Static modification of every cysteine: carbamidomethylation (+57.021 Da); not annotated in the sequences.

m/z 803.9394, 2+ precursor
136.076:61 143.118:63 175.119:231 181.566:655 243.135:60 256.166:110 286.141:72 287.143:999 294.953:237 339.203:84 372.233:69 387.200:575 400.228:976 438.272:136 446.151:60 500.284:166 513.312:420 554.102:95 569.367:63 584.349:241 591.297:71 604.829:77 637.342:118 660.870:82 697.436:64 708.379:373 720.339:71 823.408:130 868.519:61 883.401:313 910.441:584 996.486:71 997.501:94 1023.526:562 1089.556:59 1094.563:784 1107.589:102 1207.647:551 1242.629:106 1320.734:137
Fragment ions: 175.119 -> y1 +R, 387.200 -> y3 +PD, 500.284 -> y4 +I, 637.342 -> y5 +H, 708.379 -> y6 +A, 823.408 -> y7 +D, 910.441 -> y8 +S, 1023.526 -> y9 +L, 1094.563 -> y10 +A, 1207.647 -> y11 +L, 1320.734 -> y12 +L, 660.870 -> y12²⁺, 287.143 -> b2 +(ac)-ML, 400.228 -> b3 +L, 513.312 -> b4 +L, 584.349 -> b5 +A, 697.436 -> b6 +L, 1107.589 -> b10, 372.233 -> a3
Candidates:
- (ac)-MLLLALSDAHIPDR: 99%
Mods: acetylation on the N-terminus; Elemental formula: C71H119N19O21S; Theoretical neutral mass: 1605.8549 Da; Error: +5.8 ppm; Share of listed intensity explained: 73%; Cleavages seen: 11 of 13; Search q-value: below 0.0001; Source protein: Vacuolar protein sorting-associated protein 29 (VPS29, P38759); Precursor neutral mass: 1605.864 Da; Stretches of unproven order: M1-L2, P12-D13

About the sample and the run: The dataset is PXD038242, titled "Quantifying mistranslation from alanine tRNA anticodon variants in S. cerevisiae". The sample analysed here came from Saccharomyces cerevisiae. Recorded for this sample: material: cells; medium: medium lacking leucine and uracil. The peptides result from digestion with trypsin. Instrument: Orbitrap Eclipse; fragmentation: HCD.